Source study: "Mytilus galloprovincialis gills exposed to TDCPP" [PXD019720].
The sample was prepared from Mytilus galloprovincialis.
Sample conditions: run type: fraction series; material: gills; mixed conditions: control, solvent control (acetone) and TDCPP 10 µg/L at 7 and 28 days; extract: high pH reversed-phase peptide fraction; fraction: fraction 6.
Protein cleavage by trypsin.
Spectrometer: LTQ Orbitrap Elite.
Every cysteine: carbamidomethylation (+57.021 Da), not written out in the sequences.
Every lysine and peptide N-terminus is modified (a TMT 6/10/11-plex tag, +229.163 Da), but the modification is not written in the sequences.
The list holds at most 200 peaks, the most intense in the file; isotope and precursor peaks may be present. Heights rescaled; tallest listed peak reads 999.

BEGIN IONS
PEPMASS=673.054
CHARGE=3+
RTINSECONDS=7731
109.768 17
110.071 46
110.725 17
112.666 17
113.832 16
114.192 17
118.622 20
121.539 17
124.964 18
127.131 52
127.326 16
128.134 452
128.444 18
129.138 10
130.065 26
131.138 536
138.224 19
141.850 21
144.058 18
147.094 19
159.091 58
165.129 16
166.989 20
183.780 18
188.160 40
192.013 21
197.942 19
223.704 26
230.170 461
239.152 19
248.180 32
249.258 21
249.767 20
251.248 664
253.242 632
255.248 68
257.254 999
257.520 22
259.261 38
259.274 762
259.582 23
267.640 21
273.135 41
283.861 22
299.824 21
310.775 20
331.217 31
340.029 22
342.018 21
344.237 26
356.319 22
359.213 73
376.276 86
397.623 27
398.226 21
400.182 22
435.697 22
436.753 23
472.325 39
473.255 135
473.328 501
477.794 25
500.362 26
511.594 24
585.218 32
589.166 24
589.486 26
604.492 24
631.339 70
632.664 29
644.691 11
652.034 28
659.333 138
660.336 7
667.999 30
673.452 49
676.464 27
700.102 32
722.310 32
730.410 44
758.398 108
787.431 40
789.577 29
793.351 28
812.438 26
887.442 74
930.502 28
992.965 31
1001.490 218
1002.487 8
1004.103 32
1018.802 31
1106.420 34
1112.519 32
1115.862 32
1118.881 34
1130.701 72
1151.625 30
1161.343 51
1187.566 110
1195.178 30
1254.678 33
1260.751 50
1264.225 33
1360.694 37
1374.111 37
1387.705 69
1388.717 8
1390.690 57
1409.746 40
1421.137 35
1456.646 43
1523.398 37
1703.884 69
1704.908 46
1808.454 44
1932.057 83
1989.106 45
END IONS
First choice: ENWVENWKPK
Posterior probability: 99%
Chemical formula: C86[13C]12H148N19[15N]3O23; Theoretical neutral mass: 2016.1401 Da; Order not shown by the fragments: none
Ions assigned:
376.276 y1
473.328 y2
1130.701 y5
359.213 b1
473.255 b2
659.333 b3
758.398 b4
887.442 b5
1001.490 b6
1187.566 b7
812.438 b9-H2O++
331.217 a1
631.339 a3
730.410 a4
787.431 int ENWK
159.091 W immonium
230.170 whole tag
127.131 reporter ion
128.134 reporter ion
129.138 reporter ion
131.138 reporter ion
660.336 b3 isotope
1002.487 b6 isotope